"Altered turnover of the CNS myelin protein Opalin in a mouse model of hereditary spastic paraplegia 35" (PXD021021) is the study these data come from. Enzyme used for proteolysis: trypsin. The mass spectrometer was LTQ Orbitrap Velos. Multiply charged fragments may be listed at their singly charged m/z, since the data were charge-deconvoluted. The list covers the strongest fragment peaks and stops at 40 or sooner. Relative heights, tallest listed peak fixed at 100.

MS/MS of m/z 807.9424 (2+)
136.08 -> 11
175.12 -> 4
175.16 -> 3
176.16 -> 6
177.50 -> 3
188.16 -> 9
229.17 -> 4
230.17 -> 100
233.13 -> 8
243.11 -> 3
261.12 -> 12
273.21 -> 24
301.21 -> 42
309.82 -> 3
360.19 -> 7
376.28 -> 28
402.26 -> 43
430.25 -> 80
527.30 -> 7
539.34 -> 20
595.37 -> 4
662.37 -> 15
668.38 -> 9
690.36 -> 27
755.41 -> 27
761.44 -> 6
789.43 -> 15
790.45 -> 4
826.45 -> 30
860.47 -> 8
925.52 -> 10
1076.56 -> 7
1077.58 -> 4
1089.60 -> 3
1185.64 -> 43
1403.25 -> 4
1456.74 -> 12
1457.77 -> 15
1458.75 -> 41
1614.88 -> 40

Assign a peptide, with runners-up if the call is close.
[+229.1629]-AEPYVASEYK[+229.1629]
How sure: confident

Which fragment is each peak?
  376.28 y1
  539.34 y2
  668.38 y3
  755.41 y4
  826.45 y5
  925.52 y6
  1185.64 y8
  301.21 b1
  430.25 b2
  527.30 b3
  690.36 b4
  789.43 b5
  860.47 b6
  273.21 a1
  402.26 a2
  662.37 a4
  761.44 a5
  1614.88 parent
  233.13 int(PY-CO)
  261.12 int(PY)
  360.19 int(PYV)
  136.08 Imm-Y
  230.17 tag ion